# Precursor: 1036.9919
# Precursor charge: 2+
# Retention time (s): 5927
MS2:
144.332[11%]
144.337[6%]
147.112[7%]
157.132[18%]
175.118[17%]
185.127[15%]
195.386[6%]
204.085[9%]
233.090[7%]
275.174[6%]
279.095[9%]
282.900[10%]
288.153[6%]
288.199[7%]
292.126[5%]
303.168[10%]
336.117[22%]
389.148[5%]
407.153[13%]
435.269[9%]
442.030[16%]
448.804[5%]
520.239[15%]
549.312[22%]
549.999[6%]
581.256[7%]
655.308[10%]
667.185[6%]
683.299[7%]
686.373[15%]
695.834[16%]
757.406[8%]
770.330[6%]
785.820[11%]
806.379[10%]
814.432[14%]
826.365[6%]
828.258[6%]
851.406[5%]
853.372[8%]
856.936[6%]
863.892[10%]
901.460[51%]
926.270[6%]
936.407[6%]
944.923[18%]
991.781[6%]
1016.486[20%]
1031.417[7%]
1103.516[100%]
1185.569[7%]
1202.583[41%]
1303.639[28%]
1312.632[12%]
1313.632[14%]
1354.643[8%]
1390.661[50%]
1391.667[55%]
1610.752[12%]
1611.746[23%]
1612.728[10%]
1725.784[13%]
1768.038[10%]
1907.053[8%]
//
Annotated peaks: y(10)+ (1103.516), y(13)+ isotope (1391.667), y(8)+ (901.460), y(13)+ (1390.661), y(11)+ (1202.583), y(12)+ (1303.639), YDG internal (336.117), y(4)+ (549.312), y(9)+ (1016.486), a(2)+ (157.132), y(17)++ (944.923), y(1)+ (175.118), y(13)++ (695.834), y(5)+ (686.373), b(5)+ (520.239), b(2)+ (185.127), y(7)+ (814.432), y(16)+ (1725.784), y(15)+ (1610.752), a(6)+ (655.308), y(3)+ (435.269), YD internal (279.095), y(6)+ (757.406), b(8)-H2O+ (853.372), b(6)+ (683.299), y(11)-NH3+ (1185.569), y(2)+ (288.199), y(17)-NH3++ (936.407), STV internal (288.153), b(7)+ (770.330)
Proposed sequence: ALYDGYSTVSDSGAHNFLR
Estimated confidence: 0.99
Mods: none | Molecular formula: C91H133N25O31 | Intensity explained: 68% | Bonds covered: 17 of 18 | From protein: Dipeptidyl peptidase 3 (DPP3, A0A671VIP8) | Location: 640-658 | Protein's organism: Sparus aurata

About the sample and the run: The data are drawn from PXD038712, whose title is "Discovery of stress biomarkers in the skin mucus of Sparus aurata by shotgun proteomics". The origin of the sample is Sparus aurata. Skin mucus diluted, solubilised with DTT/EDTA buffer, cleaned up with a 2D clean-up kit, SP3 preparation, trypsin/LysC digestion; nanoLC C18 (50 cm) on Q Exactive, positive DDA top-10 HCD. Recorded for this sample: material: skin mucus; treatment: hypoxia. Digestion of the proteins employed trypsin. The mass spectrometer was Q Exactive.